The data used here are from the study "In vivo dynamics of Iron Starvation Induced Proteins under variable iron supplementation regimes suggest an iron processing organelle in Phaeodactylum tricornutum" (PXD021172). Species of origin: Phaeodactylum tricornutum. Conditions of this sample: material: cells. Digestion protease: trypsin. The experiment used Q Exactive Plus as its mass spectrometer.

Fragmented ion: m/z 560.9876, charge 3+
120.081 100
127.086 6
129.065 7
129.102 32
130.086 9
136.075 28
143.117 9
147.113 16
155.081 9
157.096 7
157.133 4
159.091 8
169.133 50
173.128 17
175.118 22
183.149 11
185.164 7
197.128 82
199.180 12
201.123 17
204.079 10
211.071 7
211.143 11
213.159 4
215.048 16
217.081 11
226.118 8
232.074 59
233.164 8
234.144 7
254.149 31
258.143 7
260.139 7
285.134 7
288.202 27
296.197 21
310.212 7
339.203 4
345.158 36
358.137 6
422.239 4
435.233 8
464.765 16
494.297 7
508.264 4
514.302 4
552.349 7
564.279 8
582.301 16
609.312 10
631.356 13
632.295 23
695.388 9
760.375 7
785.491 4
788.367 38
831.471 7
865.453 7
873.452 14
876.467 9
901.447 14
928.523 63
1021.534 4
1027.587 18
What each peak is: y1 +K at 147.113, y2 +S at 234.144, y4 +FL at 494.297, y5 +H at 631.356, y7 +SI at 831.471, y8 +P at 928.523, y8(2+) at 464.765, y9 +V at 1027.587, y9(2+) at 514.302, b2 +AC(+57.02) at 232.074, b3 +L at 345.158, y1-H2O at 129.102, y1-NH3 at 130.086, a2 at 204.079, int PVV at 296.197, int LPV at 310.212, int PSIH at 435.233, int PSIHF at 582.301, int PSIHFL at 695.388, F immonium at 120.081
Ranking:
- AC(+57.02)LLPVVPSIHFLSK, 0.99
Mods: carbamidomethylation on C2 | Formula: C79H129N19O19S | Calculated monoisotopic mass: 1679.9433 Da | Intensity explained: 43% | Backbone bonds with an ion: 9 of 14 | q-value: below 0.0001 | Protein match: Uncharacterized protein (PHATRDRAFT_33756, B7FTS3) | Position in protein: 663-677 | Species: Phaeodactylum tricornutum